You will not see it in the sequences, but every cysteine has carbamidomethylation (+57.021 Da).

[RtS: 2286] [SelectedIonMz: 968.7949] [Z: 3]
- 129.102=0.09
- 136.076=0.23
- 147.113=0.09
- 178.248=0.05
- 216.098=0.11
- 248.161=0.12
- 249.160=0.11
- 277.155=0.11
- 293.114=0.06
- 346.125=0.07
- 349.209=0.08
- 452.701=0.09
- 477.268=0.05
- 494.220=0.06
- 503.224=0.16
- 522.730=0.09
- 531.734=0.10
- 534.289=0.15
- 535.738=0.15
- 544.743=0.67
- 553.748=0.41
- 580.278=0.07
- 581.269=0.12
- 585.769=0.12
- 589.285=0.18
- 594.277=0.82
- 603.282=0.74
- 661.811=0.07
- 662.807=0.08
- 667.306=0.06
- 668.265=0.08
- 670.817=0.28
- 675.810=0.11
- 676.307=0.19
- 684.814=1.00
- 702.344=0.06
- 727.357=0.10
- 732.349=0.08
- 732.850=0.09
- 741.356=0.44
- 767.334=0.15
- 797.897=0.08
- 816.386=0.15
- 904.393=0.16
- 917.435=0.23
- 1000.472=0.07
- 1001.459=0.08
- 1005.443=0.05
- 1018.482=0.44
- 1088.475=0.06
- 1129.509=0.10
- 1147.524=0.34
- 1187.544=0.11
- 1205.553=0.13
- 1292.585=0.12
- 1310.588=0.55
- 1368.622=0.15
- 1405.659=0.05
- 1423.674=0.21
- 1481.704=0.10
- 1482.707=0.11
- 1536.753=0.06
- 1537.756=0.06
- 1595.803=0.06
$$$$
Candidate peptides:
1) NTADHEVHTTVYLIYETTNN(-nh3)AGQTTK: 60%
2) NTADHEVHTTVYLIYETTN(-nh3)NAGQTTK: 15%
3) something unlisted: 25%
Fragment annotation for the leading candidate: y1-H2O (129.102), imm Y (136.076), y1 (147.113), b2 (216.098), y2 (248.161), internal-YL-CO (249.160), internal-YL (277.155), internal-YE (293.114), y3 (349.209), b8++ (452.701), y4 (477.268), b9-H2O++ (494.220), b9++ (503.224), y5 (534.289), b10-H2O++ (544.743), b10++ (553.748), b11-H2O++ (594.277), b11++ (603.282), b6 (668.265), b12-H2O++ (675.810), b12-NH3++ (676.307), b12++ (684.814), y7 (702.344), b13-H2O++ (732.349), b13-H2O++ iso1 (732.850), b13++ (741.356), b7 (767.334), b14++ (797.897), y8 (816.386), b8 (904.393), y9 (917.435), y10-H2O (1000.472), y10-NH3 (1001.459), b9 (1005.443), y10 (1018.482), b10-H2O (1088.475), y11-H2O (1129.509), y11 (1147.524), b11-H2O (1187.544), b11 (1205.553), y12-H2O (1292.585), y12 (1310.588), b12 (1368.622), y13-H2O (1405.659), y13 (1423.674), b13 (1481.704), b13 iso1 (1482.707), y14 (1536.753), y14 iso1 (1537.756)

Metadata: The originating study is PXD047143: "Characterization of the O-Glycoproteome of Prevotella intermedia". In terms of species, the sample is from Prevotella intermedia ATCC 25611 = DSM 20706. Conditions of this sample: strain: ATCC 25611. Proteolysis: trypsin. For these measurements the instrument was Orbitrap Fusion Lumos.